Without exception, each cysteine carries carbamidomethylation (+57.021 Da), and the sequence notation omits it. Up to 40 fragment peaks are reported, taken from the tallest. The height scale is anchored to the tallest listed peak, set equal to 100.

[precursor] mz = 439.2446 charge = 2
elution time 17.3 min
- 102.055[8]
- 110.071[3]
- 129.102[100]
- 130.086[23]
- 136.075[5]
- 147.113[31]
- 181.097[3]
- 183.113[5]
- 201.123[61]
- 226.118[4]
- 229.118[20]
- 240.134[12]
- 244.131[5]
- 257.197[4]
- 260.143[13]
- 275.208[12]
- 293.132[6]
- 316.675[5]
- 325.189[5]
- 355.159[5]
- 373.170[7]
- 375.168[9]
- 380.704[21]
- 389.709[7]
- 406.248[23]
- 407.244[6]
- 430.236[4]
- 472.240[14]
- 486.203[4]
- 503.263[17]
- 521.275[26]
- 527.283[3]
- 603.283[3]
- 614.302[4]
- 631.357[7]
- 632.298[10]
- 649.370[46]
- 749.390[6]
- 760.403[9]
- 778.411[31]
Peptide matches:
* VEKDMKK [almost certain]
Neutral mass: 876.475 Da
Labelled peaks:
immonium E	102.055
y1-H2O	129.102
y1-NH3	130.086
y1	147.113
a2	201.123
b2	229.118
int KD	244.131
y2-H2O	257.197
int MK	260.143
y2	275.208
y5-NH3^2	316.675
y5^2	325.189
int EKD-H2O	355.159
int EKD	373.170
int KDM	375.168
y6-H2O^2	380.704
y6^2	389.709
y3	406.248
parent-H2O^2	430.236
b4	472.240
y4-H2O	503.263
y4	521.275
b5	603.283
y5-H2O	631.357
y5	649.370
y6-H2O	760.403
y6	778.411

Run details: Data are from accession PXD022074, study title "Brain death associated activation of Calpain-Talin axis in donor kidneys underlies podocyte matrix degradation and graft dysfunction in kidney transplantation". The sample derives from Homo sapiens. Recorded for this sample: run type: fraction series; material: kidney cortex biopsy, pooled; fraction: gel slice 22. The digest was prepared with trypsin. Spectrometer: Q Exactive HF.